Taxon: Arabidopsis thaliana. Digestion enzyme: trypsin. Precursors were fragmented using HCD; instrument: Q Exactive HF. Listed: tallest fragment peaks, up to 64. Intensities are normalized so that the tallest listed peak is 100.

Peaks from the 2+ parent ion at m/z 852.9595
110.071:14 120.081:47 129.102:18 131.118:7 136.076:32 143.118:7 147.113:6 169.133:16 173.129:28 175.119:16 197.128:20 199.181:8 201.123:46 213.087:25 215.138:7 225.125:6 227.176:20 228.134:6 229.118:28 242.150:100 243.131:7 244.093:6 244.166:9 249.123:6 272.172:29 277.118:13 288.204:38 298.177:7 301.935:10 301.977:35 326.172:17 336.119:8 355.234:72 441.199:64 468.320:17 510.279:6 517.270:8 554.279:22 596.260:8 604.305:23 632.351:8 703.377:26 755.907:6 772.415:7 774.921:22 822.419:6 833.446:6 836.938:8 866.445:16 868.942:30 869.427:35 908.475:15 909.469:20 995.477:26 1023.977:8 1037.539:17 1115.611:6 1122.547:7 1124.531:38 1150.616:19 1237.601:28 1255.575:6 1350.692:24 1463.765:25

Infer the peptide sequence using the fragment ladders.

The precursor, m/z 852.9595 with charge state 2+, has neutral mass 1703.904 Da.

From the C-terminus, the y series, with water plus one proton (19.018) as its origin:
y1 175.119: +156.101 = R
y2 288.204: +113.085 = L/I
y 517.270: +229.066 = a gap that may be D + N (this step gives no order)
y 604.305: +87.035 = S
y 703.377: +99.072 = V
y 866.445: +163.068 = Y
y 995.477: +129.032 = E
y 1124.531: +129.054 = E
y 1237.601: +113.070 = L/I
y 1350.692: +113.091 = L/I
y 1463.765: +113.073 = L/I
Final y -> MH+: 241.15 = a gap that may be L/I + Q (this step gives no order)

b series, N-terminal end first, starting from the mass of a proton (1.007):
b2 242.150: +241.143 = a gap that may be L/I + Q (this step gives no order)
b3 355.234: +113.084 = L/I
b4 468.320: +113.086 = L/I

Putting the steps together: {241.143}LLLEEYVS{229.066}LR. This is not a full sequence. I and L are not distinguished.

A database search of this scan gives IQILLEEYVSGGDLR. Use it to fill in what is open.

IQ weighs 241.143, for the gap of 241.143.
GGD weighs 229.070, for the gap of 229.066.
Total: 1703.909 Da calculated, 1703.904 Da from the precursor.

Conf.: 99%
What each peak is: 136.076: imm Y, 175.119: y(1), 225.125: b(2)-NH3, 242.150: b(2), 288.204: y(2), 355.234: b(3), 468.320: b(4), 517.270: y(5), 604.305: y(6), 703.377: y(7), 866.445: y(8), 995.477: y(9), 1124.531: y(10), 1237.601: y(11), 1350.692: y(12), 1463.765: y(13)